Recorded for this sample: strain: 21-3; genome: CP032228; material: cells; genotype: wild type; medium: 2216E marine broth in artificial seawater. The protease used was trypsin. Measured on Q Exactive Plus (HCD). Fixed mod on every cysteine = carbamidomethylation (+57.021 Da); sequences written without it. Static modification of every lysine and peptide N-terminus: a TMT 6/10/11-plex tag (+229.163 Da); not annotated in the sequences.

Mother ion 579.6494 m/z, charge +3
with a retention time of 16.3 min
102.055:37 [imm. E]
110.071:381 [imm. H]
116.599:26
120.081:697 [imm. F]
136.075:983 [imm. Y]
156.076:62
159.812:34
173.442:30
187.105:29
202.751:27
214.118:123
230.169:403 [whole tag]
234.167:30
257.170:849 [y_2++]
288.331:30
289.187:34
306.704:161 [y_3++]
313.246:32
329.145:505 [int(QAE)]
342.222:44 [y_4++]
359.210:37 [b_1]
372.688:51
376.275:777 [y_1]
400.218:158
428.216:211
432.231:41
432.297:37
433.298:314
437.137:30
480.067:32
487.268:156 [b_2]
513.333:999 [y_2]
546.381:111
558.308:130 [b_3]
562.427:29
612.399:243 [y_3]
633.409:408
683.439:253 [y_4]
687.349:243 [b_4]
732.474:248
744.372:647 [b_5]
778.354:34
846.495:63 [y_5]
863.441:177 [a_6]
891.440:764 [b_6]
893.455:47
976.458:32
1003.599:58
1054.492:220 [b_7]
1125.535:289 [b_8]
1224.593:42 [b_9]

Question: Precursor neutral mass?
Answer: Mass (neutral) 1735.926 Da, computed as (m/z − 1.00728) × 3.

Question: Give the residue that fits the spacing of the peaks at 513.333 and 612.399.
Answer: The two peaks differ by 99.066; this matches valine (V), residue mass 99.068.

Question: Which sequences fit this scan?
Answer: EQAEGFYAVHK (confidence 99%)

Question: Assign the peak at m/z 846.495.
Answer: m/z 846.495 = y_5; the last 5 residues (YAVHK), charge 1+.

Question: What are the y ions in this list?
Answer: y1, y2, y3, y4 and y5.

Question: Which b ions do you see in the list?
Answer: b1, b2, b3, b4, b5, b6, b7, b8 and b9.

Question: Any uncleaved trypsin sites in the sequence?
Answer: It has none.